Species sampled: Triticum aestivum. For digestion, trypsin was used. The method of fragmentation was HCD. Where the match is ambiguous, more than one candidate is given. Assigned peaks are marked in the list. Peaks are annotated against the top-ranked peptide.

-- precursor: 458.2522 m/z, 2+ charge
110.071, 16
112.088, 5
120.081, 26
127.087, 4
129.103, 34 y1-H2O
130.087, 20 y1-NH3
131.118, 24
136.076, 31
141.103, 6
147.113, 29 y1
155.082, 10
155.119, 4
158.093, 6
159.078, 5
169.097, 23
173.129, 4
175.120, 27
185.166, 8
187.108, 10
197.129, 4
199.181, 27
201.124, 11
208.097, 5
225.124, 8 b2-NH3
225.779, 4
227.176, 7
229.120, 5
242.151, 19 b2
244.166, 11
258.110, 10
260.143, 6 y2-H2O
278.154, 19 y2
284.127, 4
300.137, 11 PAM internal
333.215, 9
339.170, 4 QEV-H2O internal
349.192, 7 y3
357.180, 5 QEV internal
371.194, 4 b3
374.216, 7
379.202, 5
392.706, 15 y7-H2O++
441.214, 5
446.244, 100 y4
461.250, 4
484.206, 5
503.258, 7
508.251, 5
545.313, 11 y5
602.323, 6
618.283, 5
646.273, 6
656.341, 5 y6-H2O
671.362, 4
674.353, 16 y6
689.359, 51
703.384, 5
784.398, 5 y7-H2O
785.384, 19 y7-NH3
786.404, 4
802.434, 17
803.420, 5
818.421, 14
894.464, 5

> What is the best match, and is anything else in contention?
IQEVPAMK, 99%

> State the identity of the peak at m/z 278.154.
Ion: y2. m/z: 278.154. Corresponds to the last 2 residues (MK), charge 1+.